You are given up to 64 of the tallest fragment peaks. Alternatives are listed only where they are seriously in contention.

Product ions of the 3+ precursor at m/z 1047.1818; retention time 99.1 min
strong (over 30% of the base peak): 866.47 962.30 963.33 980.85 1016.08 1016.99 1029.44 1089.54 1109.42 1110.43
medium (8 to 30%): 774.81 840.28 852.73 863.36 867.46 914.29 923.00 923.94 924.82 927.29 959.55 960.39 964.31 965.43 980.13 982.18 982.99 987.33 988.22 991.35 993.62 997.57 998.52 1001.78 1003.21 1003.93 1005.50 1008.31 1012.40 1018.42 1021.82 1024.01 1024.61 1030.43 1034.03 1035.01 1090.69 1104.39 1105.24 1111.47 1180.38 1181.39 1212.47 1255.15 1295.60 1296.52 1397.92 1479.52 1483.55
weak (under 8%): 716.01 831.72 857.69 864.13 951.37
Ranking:
1. GC(cam)NQQQFQIEQWLALDAFPYELIATR (prob. 90%)
Modifications: carbamidomethylation on C2; Calculated monoisotopic mass: 3138.5233 Da; Intensity explained: 50%; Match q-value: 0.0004; Residues whose order the peaks leave open: G1-Q6, E10-L13, P19-R26
Interpreted peaks: 716.01: b6; 863.36: b7; 866.47: b14^2+; 923.00: b15^2+; 962.30: y8; 963.33: y8 iso1; 980.85: b16^2+; 991.35: b8; 1016.08: b17^2+; 1018.42: y17^2+; 1089.54: b18^2+; 1104.39: b9; 1109.42: y9; 1110.43: y9 iso1; 1180.38: y10; 1212.47: y20^2+; 1295.60: y11; 1296.52: y11 iso1; 1479.52: y13

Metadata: The protease used was trypsin. Precursor fragmentation: CID. MS2 resolution: low (0.5 m/z tolerance).